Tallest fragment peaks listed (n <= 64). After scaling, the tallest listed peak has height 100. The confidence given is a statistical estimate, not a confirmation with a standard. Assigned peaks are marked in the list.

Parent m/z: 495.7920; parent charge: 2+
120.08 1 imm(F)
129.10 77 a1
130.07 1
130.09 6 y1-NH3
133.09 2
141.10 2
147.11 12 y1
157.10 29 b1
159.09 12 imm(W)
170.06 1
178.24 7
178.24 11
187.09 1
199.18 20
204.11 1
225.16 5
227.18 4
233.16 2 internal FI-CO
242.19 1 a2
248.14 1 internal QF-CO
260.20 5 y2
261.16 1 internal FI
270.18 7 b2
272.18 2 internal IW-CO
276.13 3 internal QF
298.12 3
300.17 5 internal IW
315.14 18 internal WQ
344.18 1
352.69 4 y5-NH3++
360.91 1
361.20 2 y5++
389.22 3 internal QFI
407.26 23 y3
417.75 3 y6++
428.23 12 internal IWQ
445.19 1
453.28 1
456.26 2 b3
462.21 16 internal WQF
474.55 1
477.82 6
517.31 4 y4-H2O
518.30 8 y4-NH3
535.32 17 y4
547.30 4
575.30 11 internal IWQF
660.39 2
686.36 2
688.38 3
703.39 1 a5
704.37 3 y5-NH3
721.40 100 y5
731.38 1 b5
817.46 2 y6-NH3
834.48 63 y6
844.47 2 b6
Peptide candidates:
1. (carb)-IIWQFIK (high, 85%)
Mods: carbamylation on the N-terminus
Elemental formula: C50H75N11O10
Explained intensity: 85%
Bond coverage: 6 of 6
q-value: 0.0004
From protein: Isocitrate dehydrogenase [NADP], mitochondrial (IDH2, P48735)
Organism: Homo sapiens
Order not fixed by the main ion series: none

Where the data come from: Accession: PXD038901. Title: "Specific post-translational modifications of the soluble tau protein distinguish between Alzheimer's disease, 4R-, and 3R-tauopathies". Taxonomy: Homo sapiens. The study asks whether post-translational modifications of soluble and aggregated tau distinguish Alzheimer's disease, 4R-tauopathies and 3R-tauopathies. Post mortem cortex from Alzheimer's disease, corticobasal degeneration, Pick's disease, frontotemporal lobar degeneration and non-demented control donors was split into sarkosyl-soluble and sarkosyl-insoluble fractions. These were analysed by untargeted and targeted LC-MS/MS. Sample details: material: post mortem brain cortex. Protease: trypsin. Instrument: Orbitrap Fusion Lumos, HCD.